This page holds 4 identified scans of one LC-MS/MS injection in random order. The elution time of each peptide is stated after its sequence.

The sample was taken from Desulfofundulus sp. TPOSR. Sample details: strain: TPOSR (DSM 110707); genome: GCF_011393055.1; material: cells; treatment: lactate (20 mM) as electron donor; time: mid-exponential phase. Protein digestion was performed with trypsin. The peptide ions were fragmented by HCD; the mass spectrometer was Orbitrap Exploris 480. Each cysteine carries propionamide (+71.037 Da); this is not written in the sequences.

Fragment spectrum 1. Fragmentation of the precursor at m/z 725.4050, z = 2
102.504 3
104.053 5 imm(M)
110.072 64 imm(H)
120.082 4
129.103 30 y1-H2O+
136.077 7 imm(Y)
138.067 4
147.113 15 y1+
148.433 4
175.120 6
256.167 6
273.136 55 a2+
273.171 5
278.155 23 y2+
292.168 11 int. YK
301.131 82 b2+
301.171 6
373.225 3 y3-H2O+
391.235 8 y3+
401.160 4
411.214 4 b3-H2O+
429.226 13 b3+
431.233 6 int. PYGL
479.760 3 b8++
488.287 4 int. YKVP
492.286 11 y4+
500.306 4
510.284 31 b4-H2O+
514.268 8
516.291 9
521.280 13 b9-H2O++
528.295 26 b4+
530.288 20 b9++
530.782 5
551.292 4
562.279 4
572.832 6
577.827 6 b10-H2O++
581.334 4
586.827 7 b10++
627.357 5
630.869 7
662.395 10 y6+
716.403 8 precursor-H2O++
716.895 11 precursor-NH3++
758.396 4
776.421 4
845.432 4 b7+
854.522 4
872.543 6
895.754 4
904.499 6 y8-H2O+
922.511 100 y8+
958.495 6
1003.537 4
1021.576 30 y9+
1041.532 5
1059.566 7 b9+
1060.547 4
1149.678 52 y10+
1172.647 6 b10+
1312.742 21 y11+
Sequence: HYKVPYGLTIMK, 99%
Eluted at 25.6 min

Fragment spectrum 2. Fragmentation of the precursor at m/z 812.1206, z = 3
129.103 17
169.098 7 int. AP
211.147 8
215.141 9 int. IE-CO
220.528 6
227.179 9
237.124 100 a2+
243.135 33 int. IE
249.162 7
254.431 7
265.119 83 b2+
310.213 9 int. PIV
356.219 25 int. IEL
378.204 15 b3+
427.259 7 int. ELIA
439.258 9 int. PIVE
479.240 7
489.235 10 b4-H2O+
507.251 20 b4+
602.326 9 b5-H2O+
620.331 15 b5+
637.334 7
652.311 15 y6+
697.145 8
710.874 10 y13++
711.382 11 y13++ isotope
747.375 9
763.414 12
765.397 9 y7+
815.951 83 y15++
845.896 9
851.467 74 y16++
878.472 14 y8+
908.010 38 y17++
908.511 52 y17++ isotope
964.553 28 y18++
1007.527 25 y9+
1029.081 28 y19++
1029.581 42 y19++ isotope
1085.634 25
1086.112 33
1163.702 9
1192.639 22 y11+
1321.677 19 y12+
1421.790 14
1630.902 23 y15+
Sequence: TYIELIAPIVEGKEIISTGMTR, 99%
Eluted at 47.5 min

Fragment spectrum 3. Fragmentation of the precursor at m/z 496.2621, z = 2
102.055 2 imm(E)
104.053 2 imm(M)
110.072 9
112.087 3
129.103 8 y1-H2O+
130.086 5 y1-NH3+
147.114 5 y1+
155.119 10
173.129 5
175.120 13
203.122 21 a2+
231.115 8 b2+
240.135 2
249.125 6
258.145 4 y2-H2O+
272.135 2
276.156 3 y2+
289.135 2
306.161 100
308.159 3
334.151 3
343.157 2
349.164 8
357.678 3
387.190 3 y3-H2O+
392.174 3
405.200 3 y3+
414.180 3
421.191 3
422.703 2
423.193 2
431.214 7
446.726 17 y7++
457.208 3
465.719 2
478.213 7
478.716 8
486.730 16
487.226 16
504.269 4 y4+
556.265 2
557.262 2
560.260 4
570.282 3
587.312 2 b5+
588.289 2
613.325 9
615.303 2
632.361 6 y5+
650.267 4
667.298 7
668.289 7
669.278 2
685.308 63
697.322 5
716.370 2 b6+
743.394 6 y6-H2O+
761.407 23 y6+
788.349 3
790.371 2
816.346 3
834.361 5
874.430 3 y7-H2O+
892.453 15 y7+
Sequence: VMEKVEEK, 99%
Likely co-fragmented peptide: EFHRDMR, 2+, precursor 495.73. Ions: 175.120 [y1+] | 306.161 [y2+] | 414.180 [b3+] | 421.191 [y3+] | 570.282 [b4+] | 685.308 [b5+] | 816.346 [b6+]
Eluted at 8.8 min

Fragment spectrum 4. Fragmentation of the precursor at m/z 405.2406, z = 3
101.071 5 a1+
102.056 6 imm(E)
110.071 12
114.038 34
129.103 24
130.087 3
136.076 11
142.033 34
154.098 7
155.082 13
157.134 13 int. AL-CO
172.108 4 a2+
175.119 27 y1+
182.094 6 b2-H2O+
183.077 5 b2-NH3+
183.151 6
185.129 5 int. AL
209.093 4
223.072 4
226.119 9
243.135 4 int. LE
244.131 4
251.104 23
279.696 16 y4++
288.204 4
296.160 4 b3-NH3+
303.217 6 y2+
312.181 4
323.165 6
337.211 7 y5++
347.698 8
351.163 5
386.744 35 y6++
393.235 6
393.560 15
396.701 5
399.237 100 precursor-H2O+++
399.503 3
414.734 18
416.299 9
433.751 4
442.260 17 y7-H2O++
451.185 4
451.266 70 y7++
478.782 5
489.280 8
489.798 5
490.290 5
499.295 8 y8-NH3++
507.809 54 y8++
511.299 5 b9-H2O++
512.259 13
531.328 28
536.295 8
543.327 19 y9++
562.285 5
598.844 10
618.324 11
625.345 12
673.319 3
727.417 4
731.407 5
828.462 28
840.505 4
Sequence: QALEVDRVKR, 99%
Eluted at 12.0 min